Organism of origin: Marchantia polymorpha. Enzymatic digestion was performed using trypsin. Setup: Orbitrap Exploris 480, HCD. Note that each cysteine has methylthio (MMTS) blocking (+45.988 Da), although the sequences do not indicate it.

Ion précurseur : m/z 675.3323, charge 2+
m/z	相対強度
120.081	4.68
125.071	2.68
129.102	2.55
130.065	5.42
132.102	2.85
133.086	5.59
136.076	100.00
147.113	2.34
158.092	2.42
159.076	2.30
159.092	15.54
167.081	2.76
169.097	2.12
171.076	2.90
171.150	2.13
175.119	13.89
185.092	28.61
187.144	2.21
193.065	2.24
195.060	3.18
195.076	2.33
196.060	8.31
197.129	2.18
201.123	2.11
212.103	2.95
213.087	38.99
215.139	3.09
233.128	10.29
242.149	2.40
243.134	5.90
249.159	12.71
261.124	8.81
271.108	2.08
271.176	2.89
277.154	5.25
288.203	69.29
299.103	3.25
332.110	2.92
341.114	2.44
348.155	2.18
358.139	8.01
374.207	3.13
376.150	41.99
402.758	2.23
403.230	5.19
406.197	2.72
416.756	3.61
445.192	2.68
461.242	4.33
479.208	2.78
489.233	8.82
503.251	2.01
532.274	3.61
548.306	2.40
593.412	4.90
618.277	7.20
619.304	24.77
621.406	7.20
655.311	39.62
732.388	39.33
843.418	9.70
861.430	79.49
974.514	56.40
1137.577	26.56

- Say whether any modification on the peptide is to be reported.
  No, there is none to report.

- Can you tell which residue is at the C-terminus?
  Residue: arginine (R).

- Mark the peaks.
  136.076 = imm Y | 158.092 = y_1-NH3+ | 175.119 = y_1+ | 185.092 = a_2+ | 195.076 = b_2-H2O+ | 201.123 = int LS | 213.087 = b_2+ | 215.139 = int LE-CO | 233.128 = int PY-CO | 243.134 = int LE | 249.159 = int YL-CO | 261.124 = int PY | 271.176 = y_2-NH3+ | 277.154 = int YL | 288.203 = y_2+ | 332.110 = int SED | 348.155 = a_3+ | 358.139 = b_3-H2O+ | 374.207 = int PYL | 376.150 = b_3+ | 403.230 = y_3+ | 406.197 = int YLE | 445.192 = int LSED | 461.242 = a_4+ | 489.233 = b_4+ | 503.251 = int PYLE | 532.274 = y_4+ | 618.277 = b_5+ | 619.304 = y_5+ | 732.388 = y_6+ | 843.418 = y_7-H2O+ | 861.430 = y_7+ | 974.514 = y_8+ | 1137.577 = y_9+

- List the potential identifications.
  DPYLELSEDIR
Estimated probability: 99%
Could also be: n/a

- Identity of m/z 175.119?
  m/z 175.119: y_1+, the last residue (R), charge 1+.

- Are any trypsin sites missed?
  The peptide contains none.

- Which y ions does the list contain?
  y1, y2, y3, y4, y5, y6, y7, y8 and y9.